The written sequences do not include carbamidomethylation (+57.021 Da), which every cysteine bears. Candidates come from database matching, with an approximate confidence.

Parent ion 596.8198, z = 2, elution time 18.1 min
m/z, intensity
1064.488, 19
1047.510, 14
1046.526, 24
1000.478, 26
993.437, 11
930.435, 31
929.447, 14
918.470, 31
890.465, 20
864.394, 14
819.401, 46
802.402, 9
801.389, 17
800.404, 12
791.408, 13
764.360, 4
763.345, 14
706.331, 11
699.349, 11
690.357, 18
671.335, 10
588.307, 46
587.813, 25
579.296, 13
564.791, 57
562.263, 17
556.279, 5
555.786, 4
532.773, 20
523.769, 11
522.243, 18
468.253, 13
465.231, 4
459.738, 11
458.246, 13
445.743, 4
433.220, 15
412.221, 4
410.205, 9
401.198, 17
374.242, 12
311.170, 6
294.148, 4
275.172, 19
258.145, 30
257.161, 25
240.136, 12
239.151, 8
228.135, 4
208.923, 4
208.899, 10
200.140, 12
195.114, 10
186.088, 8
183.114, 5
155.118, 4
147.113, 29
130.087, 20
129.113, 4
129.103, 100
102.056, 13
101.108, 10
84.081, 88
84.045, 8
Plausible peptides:
#1 RFEEKEVQK (99%)
Modified residues: none
Precursor mass error: +0.2 ppm
Matched intensity: 59%
Bond coverage: 6 of 8
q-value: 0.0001
Precursor neutral mass: 1191.625 Da
Stretches of unproven order: R1-E3
Matched peaks:
y1-H2O: 129.103
imm. K-NH3: 84.081
b6: 819.401
parent-NH3(2+): 588.307
b7: 918.470
y2-NH3: 258.145
y1: 147.113
parent-H2O(2+): 587.813
y2-H2O: 257.161
b8: 1046.526
y1-NH3: 130.087
y2: 275.172
b5: 690.357
b6-H2O(2+): 401.198
b4: 562.263
b6-H2O: 801.389
b3: 433.220
a6: 791.408
imm. E: 102.056
y3: 374.242
b7(2+): 459.738
b8(2+): 523.769
imm. K: 101.108
b6(2+): 410.205
imm. E-H2O: 84.045
a1: 129.113
Further peaks fit a co-eluting peptide: KAETGPSPMM[+15.9949]K, charge 2, m/z 596.79; its peaks: b2 200.140, y2 294.148, y4 522.243, b7 671.335, y6 706.331, y7 763.345, y8 864.394, y9 993.437

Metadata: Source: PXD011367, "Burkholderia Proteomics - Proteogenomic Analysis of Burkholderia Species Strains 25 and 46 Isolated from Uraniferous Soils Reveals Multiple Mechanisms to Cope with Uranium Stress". The material is from Burkholderia sp. H5.7(2011). Conditions of this sample: strain: SRS-46; genome: SAMN08567954; material: cells; treatment: untreated (no uranium); dose: 0 µM uranium; time: 1 day; medium: 4 M medium with 0.04% yeast extract. Enzymatic digestion was performed using trypsin. The instrument was Q Exactive.